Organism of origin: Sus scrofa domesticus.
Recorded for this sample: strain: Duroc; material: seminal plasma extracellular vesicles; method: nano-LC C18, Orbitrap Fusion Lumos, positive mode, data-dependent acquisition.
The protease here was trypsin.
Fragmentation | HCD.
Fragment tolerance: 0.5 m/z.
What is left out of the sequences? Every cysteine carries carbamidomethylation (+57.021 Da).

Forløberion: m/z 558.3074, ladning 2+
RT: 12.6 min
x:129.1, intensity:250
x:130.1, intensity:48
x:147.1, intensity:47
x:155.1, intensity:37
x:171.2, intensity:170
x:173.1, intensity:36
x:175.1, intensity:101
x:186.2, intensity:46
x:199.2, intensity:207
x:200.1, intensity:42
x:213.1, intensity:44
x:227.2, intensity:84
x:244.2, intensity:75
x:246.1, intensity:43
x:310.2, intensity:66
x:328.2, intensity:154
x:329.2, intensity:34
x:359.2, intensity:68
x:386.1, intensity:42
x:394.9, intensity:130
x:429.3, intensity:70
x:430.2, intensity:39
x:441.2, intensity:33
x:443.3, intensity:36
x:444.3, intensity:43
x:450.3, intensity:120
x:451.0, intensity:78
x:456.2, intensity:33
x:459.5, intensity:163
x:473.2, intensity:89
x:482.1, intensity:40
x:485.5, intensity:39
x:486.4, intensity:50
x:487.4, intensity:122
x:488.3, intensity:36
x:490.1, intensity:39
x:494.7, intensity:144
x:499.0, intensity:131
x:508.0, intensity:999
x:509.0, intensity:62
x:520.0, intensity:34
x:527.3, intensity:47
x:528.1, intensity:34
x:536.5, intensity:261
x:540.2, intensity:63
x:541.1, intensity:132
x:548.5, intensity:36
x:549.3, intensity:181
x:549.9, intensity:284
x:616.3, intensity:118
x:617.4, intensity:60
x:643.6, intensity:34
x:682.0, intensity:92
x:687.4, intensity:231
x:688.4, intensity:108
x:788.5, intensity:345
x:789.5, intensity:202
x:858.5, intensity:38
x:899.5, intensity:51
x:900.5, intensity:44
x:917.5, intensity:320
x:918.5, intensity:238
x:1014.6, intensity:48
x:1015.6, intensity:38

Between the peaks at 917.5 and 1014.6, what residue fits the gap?
The two peaks differ by 97.1; this matches proline (P), residue mass 97.1.

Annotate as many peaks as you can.
171.2 a2
175.1 y1
199.2 b2
246.1 y2
310.2 b3-18
328.2 b3
359.2 y3
394.9 y7^2
429.3 b4
450.3 y8-18^2
459.5 y8^2
487.4 y4
488.3 y4 iso1
508.0 y9^2
549.3 parent-18^2
616.3 y5
617.4 y5 iso1
687.4 y6
688.4 y6 iso1
788.5 y7
789.5 y7 iso1
899.5 y8-18
917.5 y8
918.5 y8 iso1
1014.6 y9
1015.6 y9 iso1

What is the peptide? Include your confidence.
TPETAEKLAR - 99%

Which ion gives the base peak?
m/z 508.0 is due to y9^2, that is, the last 9 residues (PETAEKLAR), charge 2+.